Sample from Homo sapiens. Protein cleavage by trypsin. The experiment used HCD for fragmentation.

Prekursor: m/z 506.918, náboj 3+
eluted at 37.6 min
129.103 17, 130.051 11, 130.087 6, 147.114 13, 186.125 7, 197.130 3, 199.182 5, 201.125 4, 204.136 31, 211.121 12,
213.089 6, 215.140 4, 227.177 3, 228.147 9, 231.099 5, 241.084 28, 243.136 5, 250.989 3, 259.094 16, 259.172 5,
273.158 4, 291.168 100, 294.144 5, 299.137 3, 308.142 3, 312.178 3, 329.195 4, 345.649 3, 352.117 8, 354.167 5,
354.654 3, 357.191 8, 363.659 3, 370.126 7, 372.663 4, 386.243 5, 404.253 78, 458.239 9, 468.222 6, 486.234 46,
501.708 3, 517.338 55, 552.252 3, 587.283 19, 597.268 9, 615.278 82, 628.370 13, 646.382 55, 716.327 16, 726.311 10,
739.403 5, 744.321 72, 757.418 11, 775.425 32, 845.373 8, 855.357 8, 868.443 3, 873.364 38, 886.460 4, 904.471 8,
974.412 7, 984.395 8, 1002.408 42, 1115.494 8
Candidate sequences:
1. AREEEEEELLSGK (confidence 99%)
Molecular formula: C62H103N17O27
Matched intensity: 93%
Cleavages seen: 11 of 12
Protein's organism: Homo sapiens
Measured neutral mass: 1517.732 Da
Peak annotations:
  147.114 y(1)
  204.136 y(2)
  291.168 y(3)
  404.253 y(4)
  517.338 y(5)
  259.172 y(5)++
  646.382 y(6)
  775.425 y(7)
  904.471 y(8)
  228.147 b(2)
  357.191 b(3)
  486.234 b(4)
  615.278 b(5)
  308.142 b(5)++
  744.321 b(6)
  372.663 b(6)++
  873.364 b(7)
  1002.408 b(8)
  501.708 b(8)++
  1115.494 b(9)
  129.103 y(1)-H2O
  130.087 y(1)-NH3
  186.125 y(2)-H2O
  273.158 y(3)-H2O
  386.243 y(4)-H2O
  628.370 y(6)-H2O
  757.418 y(7)-H2O
  886.460 y(8)-H2O
  211.121 b(2)-NH3
  468.222 b(4)-H2O
  597.268 b(5)-H2O
  299.137 b(5)-H2O++
  726.311 b(6)-H2O
  363.659 b(6)-H2O++
  855.357 b(7)-H2O
  984.395 b(8)-H2O
  329.195 a(3)
  458.239 a(4)
  587.283 a(5)
  716.327 a(6)
  845.373 a(7)
  974.412 a(8)
  199.182 internal LL-CO
  201.125 internal LS
  215.140 internal EL-CO
  227.177 internal LL
  231.099 internal EE-CO
  241.084 internal EE-H2O
  243.136 internal EL
  259.094 internal EE